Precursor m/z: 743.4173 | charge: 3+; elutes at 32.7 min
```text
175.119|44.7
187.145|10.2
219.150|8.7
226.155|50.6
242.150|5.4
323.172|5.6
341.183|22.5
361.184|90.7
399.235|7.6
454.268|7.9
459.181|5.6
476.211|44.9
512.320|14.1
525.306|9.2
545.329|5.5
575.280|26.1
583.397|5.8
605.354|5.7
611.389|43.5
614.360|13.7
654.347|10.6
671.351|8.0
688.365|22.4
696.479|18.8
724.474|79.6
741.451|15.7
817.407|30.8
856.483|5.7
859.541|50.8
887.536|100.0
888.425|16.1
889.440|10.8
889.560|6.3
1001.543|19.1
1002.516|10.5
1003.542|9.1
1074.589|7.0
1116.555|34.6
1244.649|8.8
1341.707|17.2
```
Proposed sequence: RIEIVLYPKDLAEIVN[+0.9840]ADR
Probability correct: 99%
Lower-ranked matches: none in contention
PTMs: deamidation on N16; Chemical formula: C100H166N26O31; Mass error: +4.0 ppm; Cleavages seen: 14 of 18; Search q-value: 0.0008; Species: Nitrospira moscoviensis
Assigned peaks:
mz,ion
175.119,y1
226.155,int(PK)
341.183,int(PKD)
361.184,y3
399.235,b3
454.268,int(PKDL)
459.181,y4-NH3
476.211,y4
512.320,b4
525.306,int(PKDLA)
575.280,y5
583.397,a5
605.354,b10-H2O²⁺
611.389,b5
614.360,b10²⁺
654.347,int(PKDLAE)
671.351,y12²⁺
688.365,y6
696.479,a6
724.474,b6
817.407,y7
859.541,a7
887.536,b7
1116.555,y10
1244.649,y11
1341.707,y12

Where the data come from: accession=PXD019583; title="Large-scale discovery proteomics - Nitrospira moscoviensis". The sample originates from Nitrospira moscoviensis. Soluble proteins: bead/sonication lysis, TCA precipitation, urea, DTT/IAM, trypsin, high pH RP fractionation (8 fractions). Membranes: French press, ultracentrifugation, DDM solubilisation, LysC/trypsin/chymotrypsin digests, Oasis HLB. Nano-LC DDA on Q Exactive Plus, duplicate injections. The sample: strain: M-1; genome: NZ_CP011801.1; material: cells; medium: NOB mineral salts medium with nitrite; setting: membrane bioreactor, steady state; extract: membrane protein fraction (DDM solubilised). Digestion of the proteins employed trypsin.